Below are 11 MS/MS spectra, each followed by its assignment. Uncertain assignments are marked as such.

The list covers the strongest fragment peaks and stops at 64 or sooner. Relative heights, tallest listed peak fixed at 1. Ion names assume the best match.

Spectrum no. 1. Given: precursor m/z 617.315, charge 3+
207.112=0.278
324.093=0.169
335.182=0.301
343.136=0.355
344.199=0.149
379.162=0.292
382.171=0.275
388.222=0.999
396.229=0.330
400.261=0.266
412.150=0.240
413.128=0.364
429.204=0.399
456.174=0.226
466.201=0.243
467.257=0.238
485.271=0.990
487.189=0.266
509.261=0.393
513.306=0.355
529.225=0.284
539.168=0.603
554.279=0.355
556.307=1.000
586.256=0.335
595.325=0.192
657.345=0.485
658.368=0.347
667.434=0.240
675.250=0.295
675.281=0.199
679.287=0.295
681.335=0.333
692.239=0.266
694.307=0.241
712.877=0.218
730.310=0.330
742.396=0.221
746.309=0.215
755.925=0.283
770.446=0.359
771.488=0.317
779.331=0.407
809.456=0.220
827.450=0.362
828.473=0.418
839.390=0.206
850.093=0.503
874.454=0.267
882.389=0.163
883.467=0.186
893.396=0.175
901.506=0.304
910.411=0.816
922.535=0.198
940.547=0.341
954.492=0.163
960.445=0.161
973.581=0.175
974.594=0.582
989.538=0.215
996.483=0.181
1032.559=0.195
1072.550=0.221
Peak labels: 388.222 is y4 | 485.271 is y5 | 556.307 is y6 | 657.345 is y7 | 770.446 is y8 | 827.450 is y9 | 940.547 is y10 | 529.225 is b5 | 910.411 is b8 | 467.257 is y5-H2O | 809.456 is y9-H2O | 922.535 is y10-H2O | 412.150 is b4-H2O | 413.128 is b4-NH3 | 675.250 is b6-NH3 | 746.309 is b7-NH3
Possible peptides:
1. EN(+0.98)NAVYAFLGLTAPPGSK [0.55]
2. ENN(+0.98)AVYAFLGLTAPPGSK [0.30]
These differ only in where the modification sits.
Protein: Adapter SH3BGRL (SH3BGRL, O75368)
Position in protein: 87-104
Measured neutral mass: 1848.923 Da

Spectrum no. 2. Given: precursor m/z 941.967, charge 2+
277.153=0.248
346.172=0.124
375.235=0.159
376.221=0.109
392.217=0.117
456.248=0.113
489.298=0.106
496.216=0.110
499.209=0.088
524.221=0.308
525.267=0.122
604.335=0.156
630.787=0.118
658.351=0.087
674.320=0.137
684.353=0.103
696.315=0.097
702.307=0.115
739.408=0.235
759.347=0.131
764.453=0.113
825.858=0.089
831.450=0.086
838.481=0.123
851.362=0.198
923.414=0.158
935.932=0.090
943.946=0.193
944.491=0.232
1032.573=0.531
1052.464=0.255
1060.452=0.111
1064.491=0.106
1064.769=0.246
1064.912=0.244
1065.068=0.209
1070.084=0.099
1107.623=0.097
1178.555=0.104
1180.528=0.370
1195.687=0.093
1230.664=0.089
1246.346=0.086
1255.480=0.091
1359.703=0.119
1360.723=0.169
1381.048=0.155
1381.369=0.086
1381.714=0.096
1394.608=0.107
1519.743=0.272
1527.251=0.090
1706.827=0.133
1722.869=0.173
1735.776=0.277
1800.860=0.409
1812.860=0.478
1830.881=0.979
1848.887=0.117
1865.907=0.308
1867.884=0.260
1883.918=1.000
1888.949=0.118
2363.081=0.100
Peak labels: 375.235 is y3 | 923.414 is y8 | 1052.464 is y9 | 1180.528 is y10 | 1394.608 is y12 | 277.153 is b2 | 376.221 is b3 | 489.298 is b4 | 604.335 is b5 | 831.450 is b7
Possible peptides:
1. YLVLDVQESDC(+57.02)SVLSR [0.90]
Molecular formula: C80H131N21O29S
Monoisotopic mass: 1881.9142 Da
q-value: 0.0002
Protein: Histidine-rich glycoprotein (HRG, P04196)
Position in protein: 68-83
Measured neutral mass: 1881.919 Da
Specificity: one end was not made by the enzyme

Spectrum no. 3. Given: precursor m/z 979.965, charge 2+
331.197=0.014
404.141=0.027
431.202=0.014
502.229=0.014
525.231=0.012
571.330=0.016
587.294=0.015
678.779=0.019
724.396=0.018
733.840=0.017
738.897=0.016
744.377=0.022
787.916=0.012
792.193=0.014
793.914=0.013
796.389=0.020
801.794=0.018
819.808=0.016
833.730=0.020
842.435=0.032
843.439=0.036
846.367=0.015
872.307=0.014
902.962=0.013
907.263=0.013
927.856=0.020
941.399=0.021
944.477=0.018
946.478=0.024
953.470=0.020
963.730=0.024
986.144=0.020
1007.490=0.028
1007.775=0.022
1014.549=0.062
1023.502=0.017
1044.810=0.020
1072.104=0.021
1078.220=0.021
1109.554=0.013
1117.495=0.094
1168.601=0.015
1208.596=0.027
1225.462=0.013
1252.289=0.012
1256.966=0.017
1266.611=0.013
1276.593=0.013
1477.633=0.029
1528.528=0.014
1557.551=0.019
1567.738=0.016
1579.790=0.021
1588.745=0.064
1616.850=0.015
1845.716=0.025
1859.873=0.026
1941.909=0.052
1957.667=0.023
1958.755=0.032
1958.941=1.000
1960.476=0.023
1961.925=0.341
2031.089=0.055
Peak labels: 1117.495 is y10 | 1588.745 is y14 | 1859.873 is y17 | 842.435 is b8
Possible peptides:
1. VPSSPFQVPVTEGC(+57.02)DPSR [0.30]
Measured neutral mass: 1957.915 Da

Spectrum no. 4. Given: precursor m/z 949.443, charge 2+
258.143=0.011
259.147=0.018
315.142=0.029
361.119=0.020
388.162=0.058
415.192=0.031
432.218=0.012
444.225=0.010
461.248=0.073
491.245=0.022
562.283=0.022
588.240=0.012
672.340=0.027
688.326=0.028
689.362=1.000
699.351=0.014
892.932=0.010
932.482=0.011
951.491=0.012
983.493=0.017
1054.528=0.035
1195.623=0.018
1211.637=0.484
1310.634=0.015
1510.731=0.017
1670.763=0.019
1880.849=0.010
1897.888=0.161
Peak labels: 491.245 is y4 | 562.283 is y5 | 699.351 is y6 | 983.493 is y9 | 1054.528 is y10 | 1310.634 is y13 | 1510.731 is y15 | 1670.763 is y16 | 388.162 is b3 | 588.240 is b5 | 258.143 is y2-H2O | 1897.888 is precursor
Possible peptides:
1. NLC(+57.02)EAANAAVQGHASQEK [0.90]
Molecular formula: C76H124N26O29S
Monoisotopic mass: 1896.8748 Da
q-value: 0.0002
Protein: Talin-1 (TLN1, Q9Y490)
Position in protein: 2406-2423
Measured neutral mass: 1896.871 Da
Specificity: one end was not made by the enzyme

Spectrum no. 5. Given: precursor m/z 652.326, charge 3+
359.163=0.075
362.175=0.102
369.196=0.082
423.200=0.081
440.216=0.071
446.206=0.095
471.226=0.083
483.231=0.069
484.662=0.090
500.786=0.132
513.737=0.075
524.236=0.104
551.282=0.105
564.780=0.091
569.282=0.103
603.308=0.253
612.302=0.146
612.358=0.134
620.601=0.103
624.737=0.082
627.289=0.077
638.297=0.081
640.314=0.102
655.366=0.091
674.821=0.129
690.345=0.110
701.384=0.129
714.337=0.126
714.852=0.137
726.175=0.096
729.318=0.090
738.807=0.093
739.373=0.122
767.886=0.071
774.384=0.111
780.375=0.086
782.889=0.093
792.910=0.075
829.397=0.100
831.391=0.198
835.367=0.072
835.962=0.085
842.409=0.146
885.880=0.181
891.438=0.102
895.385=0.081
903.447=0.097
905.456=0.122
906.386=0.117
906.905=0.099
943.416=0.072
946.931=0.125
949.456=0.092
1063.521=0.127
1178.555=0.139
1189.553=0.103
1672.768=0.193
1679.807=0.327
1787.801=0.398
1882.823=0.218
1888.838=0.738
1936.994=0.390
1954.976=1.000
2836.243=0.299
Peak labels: 729.318 is y7 | 483.231 is y9(2+) | 739.373 is y14(2+) | 782.889 is y15(2+) | 1679.807 is y16 | 603.308 is y17(3+) | 714.852 is b13(2+) | 423.200 is y4-NH3 | 774.384 is y15-NH3(2+) | 831.391 is y16-H2O(2+) | 842.409 is b16-NH3(2+) | 891.438 is b17-H2O(2+) | 1954.976 is precursor
Possible peptides:
1. FKDSIQTLGHVDSSGQVH [0.75]
Measured neutral mass: 1953.956 Da

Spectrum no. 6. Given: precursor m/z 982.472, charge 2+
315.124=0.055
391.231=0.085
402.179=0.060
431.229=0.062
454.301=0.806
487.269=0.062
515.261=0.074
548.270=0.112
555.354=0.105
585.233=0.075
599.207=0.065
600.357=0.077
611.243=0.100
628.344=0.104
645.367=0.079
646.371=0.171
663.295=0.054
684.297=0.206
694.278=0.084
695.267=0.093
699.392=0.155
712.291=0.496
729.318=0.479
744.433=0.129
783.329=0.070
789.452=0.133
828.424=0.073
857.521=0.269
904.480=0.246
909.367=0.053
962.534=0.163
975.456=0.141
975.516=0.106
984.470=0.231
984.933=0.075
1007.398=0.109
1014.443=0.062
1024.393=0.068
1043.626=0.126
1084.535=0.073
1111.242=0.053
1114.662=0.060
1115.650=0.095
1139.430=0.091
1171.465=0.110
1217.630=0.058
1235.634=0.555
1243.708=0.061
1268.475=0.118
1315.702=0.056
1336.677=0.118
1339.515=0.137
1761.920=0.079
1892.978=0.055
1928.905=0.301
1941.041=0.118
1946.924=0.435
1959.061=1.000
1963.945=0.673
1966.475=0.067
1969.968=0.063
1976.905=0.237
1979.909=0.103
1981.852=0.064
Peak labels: 454.301 is y4 | 555.354 is y5 | 789.452 is y7 | 904.480 is y8 | 975.516 is y9 | 1235.634 is y11 | 1336.677 is y12 | 729.318 is b7 | 1217.630 is y11-H2O | 611.243 is b6-NH3 | 712.291 is b7-NH3 | 1963.945 is precursor
Possible peptides:
1. GNIDNNTPYAN(+0.98)SFTPPIK [0.90]
Molecular formula: C87H130N22O30
Monoisotopic mass: 1962.9323 Da
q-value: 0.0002
Protein: EGF-like repeat and discoidin I-like domain-containing protein 3 (EDIL3, O43854)
Position in protein: 273-290
Measured neutral mass: 1962.929 Da

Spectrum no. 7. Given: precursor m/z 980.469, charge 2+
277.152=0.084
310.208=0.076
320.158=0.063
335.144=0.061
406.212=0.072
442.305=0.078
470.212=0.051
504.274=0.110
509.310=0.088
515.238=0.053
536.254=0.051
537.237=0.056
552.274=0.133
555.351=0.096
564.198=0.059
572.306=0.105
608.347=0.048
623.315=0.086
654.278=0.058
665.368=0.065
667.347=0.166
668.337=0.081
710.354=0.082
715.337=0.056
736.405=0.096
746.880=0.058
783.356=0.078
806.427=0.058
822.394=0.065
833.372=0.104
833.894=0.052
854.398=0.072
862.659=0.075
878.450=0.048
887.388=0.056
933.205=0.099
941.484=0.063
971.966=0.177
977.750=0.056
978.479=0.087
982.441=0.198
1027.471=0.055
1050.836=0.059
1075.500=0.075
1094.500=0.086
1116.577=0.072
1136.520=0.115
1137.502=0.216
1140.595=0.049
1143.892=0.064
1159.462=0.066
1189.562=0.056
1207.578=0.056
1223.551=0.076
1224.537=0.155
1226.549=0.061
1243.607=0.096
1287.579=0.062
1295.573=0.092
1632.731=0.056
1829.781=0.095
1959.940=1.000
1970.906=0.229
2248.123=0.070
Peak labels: 1137.502 is y10 | 1224.537 is y11 | 1295.573 is y12 | 277.152 is b2 | 665.368 is b5 | 736.405 is b6 | 971.966 is precursor-NH3(2+) | 1959.940 is precursor
Possible peptides:
1. LYIFQASPADAGQ(+0.98)YVC(+57.02)R [0.85]
Molecular formula: C88H130N22O27S
Monoisotopic mass: 1958.9196 Da
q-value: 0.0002
Protein: Basement membrane-specific heparan sulfate proteoglycan core protein (HSPG2, P98160)
Position in protein: 2296-2312
Measured neutral mass: 1958.923 Da

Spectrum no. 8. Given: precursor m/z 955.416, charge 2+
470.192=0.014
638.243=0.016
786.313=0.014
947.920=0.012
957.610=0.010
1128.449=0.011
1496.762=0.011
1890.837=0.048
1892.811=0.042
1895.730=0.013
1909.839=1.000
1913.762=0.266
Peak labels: no assignments
Possible peptides: unidentified
Measured neutral mass: 1908.817 Da

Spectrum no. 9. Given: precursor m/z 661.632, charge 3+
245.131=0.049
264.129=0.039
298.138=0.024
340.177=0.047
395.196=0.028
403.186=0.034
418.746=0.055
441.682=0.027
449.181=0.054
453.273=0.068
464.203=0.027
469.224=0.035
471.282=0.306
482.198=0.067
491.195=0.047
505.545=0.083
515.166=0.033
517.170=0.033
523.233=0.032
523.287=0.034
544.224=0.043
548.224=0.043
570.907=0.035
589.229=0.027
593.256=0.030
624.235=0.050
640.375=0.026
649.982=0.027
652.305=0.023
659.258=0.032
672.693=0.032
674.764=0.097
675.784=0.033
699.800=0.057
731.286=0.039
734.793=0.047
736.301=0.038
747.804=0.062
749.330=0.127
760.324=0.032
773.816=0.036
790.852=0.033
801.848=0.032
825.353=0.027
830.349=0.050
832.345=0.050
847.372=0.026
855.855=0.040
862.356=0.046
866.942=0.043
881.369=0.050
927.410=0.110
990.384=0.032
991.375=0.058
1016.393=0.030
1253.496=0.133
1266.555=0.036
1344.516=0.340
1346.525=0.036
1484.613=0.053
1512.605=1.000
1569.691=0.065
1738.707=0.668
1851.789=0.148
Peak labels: 471.282 is y4 | 491.195 is b4 | 830.349 is b7 | 990.384 is b8 | 544.224 is b9(2+) | 1344.516 is b11 | 1512.605 is b13 | 1738.707 is b15 | 1851.789 is b16 | 453.273 is y4-H2O | 747.804 is b13-H2O(2+) | 1484.613 is a13 | 298.138 is internal APE | 395.196 is internal PAPE | 523.233 is internal PPC(+57.02)PA
Possible peptides:
1. SC(+57.02)DKTHTC(+57.02)PPC(+57.02)PAPELL [0.99]
Molecular formula: C82H131N23O28S3
Monoisotopic mass: 1981.8696 Da
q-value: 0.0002
Measured neutral mass: 1981.874 Da
Specificity: one end was not made by the enzyme

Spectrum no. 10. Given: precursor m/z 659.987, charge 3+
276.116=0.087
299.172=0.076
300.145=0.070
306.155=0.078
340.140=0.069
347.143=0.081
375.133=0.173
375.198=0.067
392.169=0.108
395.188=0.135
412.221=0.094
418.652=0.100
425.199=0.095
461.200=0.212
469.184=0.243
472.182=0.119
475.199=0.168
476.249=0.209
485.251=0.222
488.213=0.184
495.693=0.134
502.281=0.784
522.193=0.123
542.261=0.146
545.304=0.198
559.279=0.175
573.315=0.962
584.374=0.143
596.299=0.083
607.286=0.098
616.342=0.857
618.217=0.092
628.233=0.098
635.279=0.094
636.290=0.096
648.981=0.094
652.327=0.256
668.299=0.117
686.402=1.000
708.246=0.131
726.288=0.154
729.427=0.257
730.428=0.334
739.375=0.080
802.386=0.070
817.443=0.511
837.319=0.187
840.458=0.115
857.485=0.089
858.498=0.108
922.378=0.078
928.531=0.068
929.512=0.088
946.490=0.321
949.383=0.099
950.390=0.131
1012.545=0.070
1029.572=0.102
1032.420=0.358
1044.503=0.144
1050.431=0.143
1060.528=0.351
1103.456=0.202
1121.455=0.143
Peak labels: 545.304 is y5 | 616.342 is y6 | 729.427 is y7 | 857.485 is y8 | 928.531 is y9 | 1029.572 is y10 | 708.246 is b5 | 418.652 is b6(2+) | 949.383 is b7 | 475.199 is b7(2+) | 1050.431 is b8 | 1121.455 is b9 | 840.458 is y8-NH3 | 1012.545 is y10-NH3 | 1032.420 is b8-H2O | 1103.456 is b9-H2O
Possible peptides:
1. C(+119.00)DRVDQLTAQLADLAAR [0.80]
Measured neutral mass: 1976.939 Da

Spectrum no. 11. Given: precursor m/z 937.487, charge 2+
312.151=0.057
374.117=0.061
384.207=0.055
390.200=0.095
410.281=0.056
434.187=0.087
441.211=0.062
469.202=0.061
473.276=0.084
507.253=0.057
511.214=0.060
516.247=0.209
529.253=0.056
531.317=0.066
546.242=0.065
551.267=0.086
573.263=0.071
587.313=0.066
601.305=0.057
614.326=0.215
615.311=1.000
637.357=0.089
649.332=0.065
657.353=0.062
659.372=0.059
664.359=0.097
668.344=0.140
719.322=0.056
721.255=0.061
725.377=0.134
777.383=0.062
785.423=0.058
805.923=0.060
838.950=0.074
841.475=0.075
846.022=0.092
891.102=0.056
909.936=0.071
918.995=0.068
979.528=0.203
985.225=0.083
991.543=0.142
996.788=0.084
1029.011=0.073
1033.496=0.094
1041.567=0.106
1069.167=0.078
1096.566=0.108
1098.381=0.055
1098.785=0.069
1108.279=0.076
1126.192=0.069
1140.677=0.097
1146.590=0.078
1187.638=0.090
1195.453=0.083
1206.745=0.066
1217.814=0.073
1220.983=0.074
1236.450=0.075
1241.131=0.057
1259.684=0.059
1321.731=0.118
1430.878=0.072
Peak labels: 390.200 is y3 | 841.475 is y7 | 1041.567 is y9 | 516.247 is b4 | 615.311 is b5 | 1033.496 is b9 | 1146.590 is b10 | 1259.684 is b11 | 312.151 is b3-H2O | 668.344 is b6-H2O
Possible peptides:
1. TIDWVAFAEIIPQN(+0.98)QK [0.30]
2. TIDWVAFAEIIPQNQ(+0.98)K [0.25]
These differ only in where the modification sits.
Measured neutral mass: 1872.959 Da

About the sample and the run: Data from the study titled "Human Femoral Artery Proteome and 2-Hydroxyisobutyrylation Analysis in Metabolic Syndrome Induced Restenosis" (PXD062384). The biological material was derived from Homo sapiens. Proteins were proteolysed with trypsin. Instrument used: timsTOF Pro. Fragments with a clear isotope pattern were recalculated as singly charged ions.